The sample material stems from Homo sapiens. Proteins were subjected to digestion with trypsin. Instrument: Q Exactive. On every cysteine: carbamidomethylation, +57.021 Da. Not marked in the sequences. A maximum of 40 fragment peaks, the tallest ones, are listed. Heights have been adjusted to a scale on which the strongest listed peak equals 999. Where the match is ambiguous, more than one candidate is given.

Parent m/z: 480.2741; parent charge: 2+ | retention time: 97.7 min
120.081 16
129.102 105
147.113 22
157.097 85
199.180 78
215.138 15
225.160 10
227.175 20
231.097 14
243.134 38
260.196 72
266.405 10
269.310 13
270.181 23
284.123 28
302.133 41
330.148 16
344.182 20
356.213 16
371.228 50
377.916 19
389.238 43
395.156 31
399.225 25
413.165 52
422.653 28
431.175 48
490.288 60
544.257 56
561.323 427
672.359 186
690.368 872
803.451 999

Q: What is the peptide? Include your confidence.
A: [Carbamyl]-LLEATELK [probable, 85%]

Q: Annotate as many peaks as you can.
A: {"803.451": "y7+", "690.368": "y6+", "561.323": "y5+", "672.359": "y6-H2O+", "129.102": "a1+", "157.097": "b1+", "260.196": "y2+", "490.288": "y4+", "371.228": "a3+", "431.175": "int EATE", "389.238": "y3+", "302.133": "int EAT", "243.134": "int LE", "284.123": "int EAT-H2O", "399.225": "b3+", "270.181": "b2+", "147.113": "y1+", "344.182": "int TEL", "215.138": "int LE-CO", "231.097": "int TE"}

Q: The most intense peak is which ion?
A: You are looking at y7+ at m/z 803.451, which corresponds to the last 7 residues (LEATELK), charge 1+.

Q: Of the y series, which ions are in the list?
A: y1, y2, y3, y4, y5, y6 and y7.